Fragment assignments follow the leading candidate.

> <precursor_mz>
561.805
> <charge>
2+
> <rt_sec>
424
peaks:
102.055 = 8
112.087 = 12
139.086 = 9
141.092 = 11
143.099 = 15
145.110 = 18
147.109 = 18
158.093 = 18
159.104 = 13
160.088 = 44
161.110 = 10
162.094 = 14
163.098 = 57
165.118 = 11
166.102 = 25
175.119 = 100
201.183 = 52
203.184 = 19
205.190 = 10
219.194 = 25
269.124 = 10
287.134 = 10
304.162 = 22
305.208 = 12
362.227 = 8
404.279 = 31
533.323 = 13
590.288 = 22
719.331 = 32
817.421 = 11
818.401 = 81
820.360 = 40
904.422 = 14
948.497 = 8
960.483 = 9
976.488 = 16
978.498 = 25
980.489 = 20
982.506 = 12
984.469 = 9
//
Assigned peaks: imm(E) = 102.055, imm(R-NH3) = 112.087, y1-NH3 = 158.093, y1 = 175.119, y2-NH3 = 287.134, y2 = 304.162, b1 = 404.279, b2 = 533.323, y5 = 590.288, y6 = 719.331, b6 = 948.497
Possible peptides:
1. (itraq8)-VEQSAER, 99%
Monoisotopic mass: 1121.5984 Da
Intensity explained: 31%
Cleavages seen: 4 of 6
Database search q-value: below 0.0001
Stretches of unproven order: Q3-A5

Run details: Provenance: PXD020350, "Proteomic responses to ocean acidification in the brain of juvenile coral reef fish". The sample under study is from Acanthochromis polyacanthus. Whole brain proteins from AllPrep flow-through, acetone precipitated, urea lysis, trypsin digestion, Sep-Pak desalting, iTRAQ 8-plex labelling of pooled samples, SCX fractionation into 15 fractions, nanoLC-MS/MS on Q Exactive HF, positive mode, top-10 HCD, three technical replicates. The sample: material: whole brain; time: juvenile, 5 weeks old; extract: protein, tryptic peptides, SCX fractionated; mixed channels: control and elevated CO2 (short-term, long-term, inter-generational) for sensitive and tolerant parental phenotypes. Proteins were cut into peptides with trypsin. Acquisition was done on Q Exactive HF.